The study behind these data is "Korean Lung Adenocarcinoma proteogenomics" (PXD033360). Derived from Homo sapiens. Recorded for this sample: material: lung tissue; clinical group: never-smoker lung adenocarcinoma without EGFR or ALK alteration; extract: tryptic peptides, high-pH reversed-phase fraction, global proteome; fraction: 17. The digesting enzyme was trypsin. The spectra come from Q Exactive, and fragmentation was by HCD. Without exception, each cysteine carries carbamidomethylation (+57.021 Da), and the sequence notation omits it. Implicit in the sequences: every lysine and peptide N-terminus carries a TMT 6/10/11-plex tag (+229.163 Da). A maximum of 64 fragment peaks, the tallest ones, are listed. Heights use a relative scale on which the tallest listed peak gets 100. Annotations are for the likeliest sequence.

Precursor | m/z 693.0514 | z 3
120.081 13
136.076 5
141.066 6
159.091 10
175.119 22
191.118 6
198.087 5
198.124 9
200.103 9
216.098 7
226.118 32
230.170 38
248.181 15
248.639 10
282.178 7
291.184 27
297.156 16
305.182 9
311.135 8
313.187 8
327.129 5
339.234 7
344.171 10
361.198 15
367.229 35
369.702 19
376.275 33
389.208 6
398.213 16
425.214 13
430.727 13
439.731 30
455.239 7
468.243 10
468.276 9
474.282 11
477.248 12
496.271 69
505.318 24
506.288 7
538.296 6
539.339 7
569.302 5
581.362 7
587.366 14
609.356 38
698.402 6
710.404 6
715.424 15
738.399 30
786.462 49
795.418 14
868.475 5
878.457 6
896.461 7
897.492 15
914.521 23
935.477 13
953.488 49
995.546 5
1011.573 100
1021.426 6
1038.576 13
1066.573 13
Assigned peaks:
m/z 175.119: y1 +R
m/z 361.198: y2 +W
m/z 474.282: y3 +L
m/z 587.366: y4 +L
m/z 715.424: y5 +Q
m/z 786.462: y6 +A
m/z 914.521: y7 +Q
m/z 1011.573: y8 +P
m/z 506.288: y8²⁺
m/z 367.229: b1 +H
m/z 496.271: b2 +E
m/z 248.639: b2²⁺
m/z 609.356: b3 +I
m/z 305.182: b3²⁺
m/z 738.399: b4 +E
m/z 369.702: b4²⁺
m/z 795.418: b5 +G
m/z 398.213: b5²⁺
m/z 896.461: b6 +T
m/z 953.488: b7 +G
m/z 477.248: b7²⁺
m/z 1066.573: b8 +L
m/z 344.171: y2-NH3
m/z 698.402: y5-NH3
m/z 897.492: y7-NH3
m/z 389.208: b5-H2O²⁺
m/z 878.457: b6-H2O
m/z 439.731: b6-H2O²⁺
m/z 935.477: b7-H2O
m/z 468.243: b7-H2O²⁺
m/z 339.234: a1
m/z 468.276: a2
m/z 581.362: a3
m/z 710.404: a4
m/z 868.475: a6
m/z 1038.576: a8
m/z 198.087: int(GTG-H2O)
m/z 198.124: int(PQ-CO)
m/z 200.103: int(QA)
m/z 216.098: int(GTG)
m/z 226.118: int(PQ)
m/z 297.156: int(PQA)
m/z 313.187: int(AQL)
m/z 425.214: int(PQAQ)
m/z 538.296: int(PQAQL)
m/z 159.091: W immonium
m/z 230.170: intact tag
Likeliest peptide: HEIEGTGLPQAQLLWR
Conf.: 0.99
Modified residues: only the fixed ones
Elemental formula: C91[13C]4H150N25[15N]O26
Calculated monoisotopic mass: 2076.1319 Da
Explained intensity: 82%
Backbone bonds with an ion: 15 of 15
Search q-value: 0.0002
Source protein: Protein Niban 2 (NIBAN2, Q96TA1)
Organism: Homo sapiens
Order taken from the database: none